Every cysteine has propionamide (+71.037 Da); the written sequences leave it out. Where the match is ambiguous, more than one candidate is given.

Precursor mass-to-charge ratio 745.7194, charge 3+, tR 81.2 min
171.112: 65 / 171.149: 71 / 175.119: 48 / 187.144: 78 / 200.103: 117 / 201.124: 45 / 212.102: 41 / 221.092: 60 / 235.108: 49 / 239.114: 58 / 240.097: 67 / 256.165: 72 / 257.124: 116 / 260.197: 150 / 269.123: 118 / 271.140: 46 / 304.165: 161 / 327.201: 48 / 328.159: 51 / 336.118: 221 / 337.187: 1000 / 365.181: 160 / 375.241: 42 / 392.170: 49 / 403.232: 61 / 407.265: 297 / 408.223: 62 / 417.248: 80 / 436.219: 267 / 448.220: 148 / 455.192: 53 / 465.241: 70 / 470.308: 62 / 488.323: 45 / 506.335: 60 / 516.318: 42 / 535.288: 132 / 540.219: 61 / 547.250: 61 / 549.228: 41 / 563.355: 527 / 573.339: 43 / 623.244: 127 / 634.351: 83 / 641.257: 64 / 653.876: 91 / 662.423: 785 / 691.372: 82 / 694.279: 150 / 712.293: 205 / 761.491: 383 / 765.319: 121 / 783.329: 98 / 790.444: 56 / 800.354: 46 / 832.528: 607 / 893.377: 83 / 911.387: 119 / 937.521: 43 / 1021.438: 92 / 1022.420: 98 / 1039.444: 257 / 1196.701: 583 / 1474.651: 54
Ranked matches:
- YGDFGTAAQQPD(-18.01)GLAVVGVFLK | 85%
Mods: dehydration on D12
Monoisotopic mass: 2234.1372 Da
Share of listed intensity explained: 72%
Protein's organism: Bos taurus
Measured neutral mass: 2234.136 Da
Residues whose order the peaks leave open: Y1-G2, F4-T6, P11-L14, L21-K22
Interpreted peaks:
662.423 → y6+
832.528 → y8+
1196.701 → y12+
563.355 → y5+
761.491 → y7+
407.265 → y3+
436.219 → internal PD(-18.01)GLA
1039.444 → b10+
336.118 → b3+
712.293 → b7+
304.165 → internal GVF
365.181 → internal PD(-18.01)GL
694.279 → b7-H2O+
260.197 → y2+
535.288 → internal PD(-18.01)GLAV
623.244 → b6-H2O+
765.319 → b8-H2O+
911.387 → b9+
200.103 → internal AQ
257.124 → internal QQ
783.329 → b8+
1022.420 → b10-NH3+
1021.438 → b10-H2O+
653.876 → y13-H2O++
893.377 → b9-H2O+
417.248 → internal GVFL
256.165 → internal VVG
171.112 → internal GL
641.257 → b6+
403.232 → internal VGVF
506.335 → y4+
221.092 → b2+
1474.651 → b15+
328.159 → internal AQQ
327.201 → internal AVVG
271.140 → internal AAQ
488.323 → y4-H2O+

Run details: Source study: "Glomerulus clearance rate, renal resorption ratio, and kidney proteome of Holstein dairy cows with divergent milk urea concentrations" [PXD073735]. Species of origin: Bos taurus. Conditions of this sample: strain: German Holstein; material: kidney cortex and medulla; medium: total mixed ration, 15% crude protein. The peptides result from digestion with trypsin. Which instrument? Q Exactive HF.